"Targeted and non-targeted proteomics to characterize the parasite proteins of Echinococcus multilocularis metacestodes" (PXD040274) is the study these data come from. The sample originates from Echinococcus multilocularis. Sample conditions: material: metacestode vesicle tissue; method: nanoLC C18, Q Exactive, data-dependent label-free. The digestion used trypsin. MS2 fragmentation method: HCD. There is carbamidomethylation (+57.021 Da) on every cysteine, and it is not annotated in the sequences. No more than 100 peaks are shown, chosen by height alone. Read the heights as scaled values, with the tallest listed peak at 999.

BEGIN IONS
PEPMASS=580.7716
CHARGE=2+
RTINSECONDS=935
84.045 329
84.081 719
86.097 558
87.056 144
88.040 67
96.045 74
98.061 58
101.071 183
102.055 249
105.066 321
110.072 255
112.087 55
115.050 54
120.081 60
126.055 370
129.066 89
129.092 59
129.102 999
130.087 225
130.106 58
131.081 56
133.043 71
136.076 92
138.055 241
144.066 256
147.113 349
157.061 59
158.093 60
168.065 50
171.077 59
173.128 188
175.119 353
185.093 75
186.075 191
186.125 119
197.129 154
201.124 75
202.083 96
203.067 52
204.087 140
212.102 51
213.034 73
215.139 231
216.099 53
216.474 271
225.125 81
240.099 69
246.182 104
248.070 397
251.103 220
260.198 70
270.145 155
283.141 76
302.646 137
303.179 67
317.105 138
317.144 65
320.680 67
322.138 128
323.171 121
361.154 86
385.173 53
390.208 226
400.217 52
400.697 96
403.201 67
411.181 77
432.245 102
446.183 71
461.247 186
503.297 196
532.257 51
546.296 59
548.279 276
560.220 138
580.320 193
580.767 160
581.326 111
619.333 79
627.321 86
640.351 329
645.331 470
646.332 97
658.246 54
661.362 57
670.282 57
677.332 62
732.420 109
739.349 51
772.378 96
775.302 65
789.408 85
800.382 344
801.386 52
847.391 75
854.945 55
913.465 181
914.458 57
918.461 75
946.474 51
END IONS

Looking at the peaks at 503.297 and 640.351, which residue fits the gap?
The two peaks differ by 137.054; this matches histidine (H), residue mass 137.059.

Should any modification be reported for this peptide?
No modifications to list.

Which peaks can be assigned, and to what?
84.045 Q-17 immonium, 86.097 L/I immonium, 101.071 Q immonium, 110.072 H immonium, 112.087 R-17 immonium, 133.043 C(cam) immonium, 158.093 y1-17, 175.119 y1, 248.070 b2, 303.179 y2, 320.680 y5^2, 361.154 b3, 390.208 y3, 400.697 y6^2, 411.181 int(LCH), 503.297 y4, 580.767 p^2, 640.351 y5, 658.246 b5, 800.382 y6, 801.386 y6 13C, 913.465 y7

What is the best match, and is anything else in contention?
SCLCHISQR
ID confidence: confident, 99%
Other contenders: none

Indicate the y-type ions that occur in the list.
y1, y2, y3, y4, y5, y6 and y7.

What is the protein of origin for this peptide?
Retinol dehydrogenase 11 (EmuJ_000422100, A0A068Y493), residues 25 to 33.